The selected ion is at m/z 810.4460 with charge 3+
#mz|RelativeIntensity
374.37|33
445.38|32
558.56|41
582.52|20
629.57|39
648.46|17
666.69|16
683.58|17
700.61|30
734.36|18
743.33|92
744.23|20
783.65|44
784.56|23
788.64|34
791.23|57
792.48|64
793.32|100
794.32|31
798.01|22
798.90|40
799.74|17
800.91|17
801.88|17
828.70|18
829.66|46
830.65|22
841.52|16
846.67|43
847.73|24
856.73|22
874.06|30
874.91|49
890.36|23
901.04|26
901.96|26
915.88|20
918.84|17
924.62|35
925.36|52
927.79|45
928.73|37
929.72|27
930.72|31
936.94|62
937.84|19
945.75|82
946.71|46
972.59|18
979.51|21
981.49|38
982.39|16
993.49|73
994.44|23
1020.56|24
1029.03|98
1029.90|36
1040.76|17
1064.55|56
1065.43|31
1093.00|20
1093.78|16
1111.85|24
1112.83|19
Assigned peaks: y4 374.37, y5 445.38, y6 558.56, y7 629.57, y8 700.61, y9 829.66, y10 930.72, y15²⁺ 743.33, y17²⁺ 874.06, y18²⁺ 924.62, y19²⁺ 981.49, b6 582.52, b7 683.58, b8 846.67, b9 945.75, b17²⁺ 901.04, b18²⁺ 936.94, b19²⁺ 993.49, b20²⁺ 1029.03, b21²⁺ 1064.55, b22²⁺ 1093.00, b8-H2O 828.70, b16-H2O²⁺ 856.73, b18-H2O²⁺ or b9-H2O 927.79, y9 M+1 830.65, b8 M+1 847.73, b9 M+1 946.71
Top candidate: VLNAALTYVPTLGWTEAAIAAGAR
Probability: 99%
Modified residues: none
Theoretical neutral mass: 2428.3114 Da
Matched intensity: 51%
Backbone bonds with an ion: 14 of 23
Order taken from the database: V1-A5, P10-W14, A23-R24

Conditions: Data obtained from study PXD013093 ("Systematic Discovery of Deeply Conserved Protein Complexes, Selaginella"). The origin of the sample is Selaginella moellendorffii. Sample conditions: run type: fraction series; material: green tissue; extract: native protein extract, size exclusion chromatography; fraction: SEC fraction 23. Digestion enzyme: trypsin. Spectrometer: Orbitrap Fusion Lumos. Low-resolution MS/MS; allow 0.5 m/z on fragment masses.